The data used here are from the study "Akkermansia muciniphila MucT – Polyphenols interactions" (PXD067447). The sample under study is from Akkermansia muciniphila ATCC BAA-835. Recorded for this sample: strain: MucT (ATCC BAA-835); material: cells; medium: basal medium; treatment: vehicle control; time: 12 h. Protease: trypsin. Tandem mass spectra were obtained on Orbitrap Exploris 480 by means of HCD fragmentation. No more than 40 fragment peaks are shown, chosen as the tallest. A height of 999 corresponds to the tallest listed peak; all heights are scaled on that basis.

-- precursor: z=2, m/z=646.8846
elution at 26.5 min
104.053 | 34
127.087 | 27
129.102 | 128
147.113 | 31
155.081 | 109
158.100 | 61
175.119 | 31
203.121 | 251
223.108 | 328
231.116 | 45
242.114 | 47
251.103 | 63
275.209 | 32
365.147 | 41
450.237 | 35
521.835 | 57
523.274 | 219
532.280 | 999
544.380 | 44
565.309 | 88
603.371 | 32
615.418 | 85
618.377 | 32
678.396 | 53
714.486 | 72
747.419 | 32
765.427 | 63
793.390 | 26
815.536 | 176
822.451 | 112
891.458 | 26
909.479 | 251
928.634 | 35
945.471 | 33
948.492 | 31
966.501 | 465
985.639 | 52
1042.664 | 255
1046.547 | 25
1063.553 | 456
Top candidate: SYGGLTVAGVLKK
Assignment confidence: almost certain
Mods: none | Formula: C59H101N15O17 | Precursor error: +3.6 ppm | Intensity explained: 31% | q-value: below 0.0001 | From protein: Peptidoglycan glycosyltransferase (Amuc_0652, B2UPL2) | Position in protein: 443-455 | Species: Akkermansia muciniphila | Observed mass: 1291.755 Da | Order not fixed by the main ion series: G9-L11
Fragment matches:
223.11 → a2
1042.66 → y11
815.54 → y8
129.10 → y1-H2O
565.31 → b12-NH3 2+
615.42 → y6
714.49 → y7
251.10 → b2
521.84 → y11 2+
985.64 → y10
544.38 → y5
365.15 → b4
928.63 → y9
275.21 → y2
603.37 → y12 2+
147.11 → y1
Likely also present: MVPGSGSINYLR, charge 2, m/z 647.33; its peaks: y1 175.12, b2 231.12, y5 678.40, y6 765.43, y7 822.45, y8 909.48, y9 966.50, y10 1063.55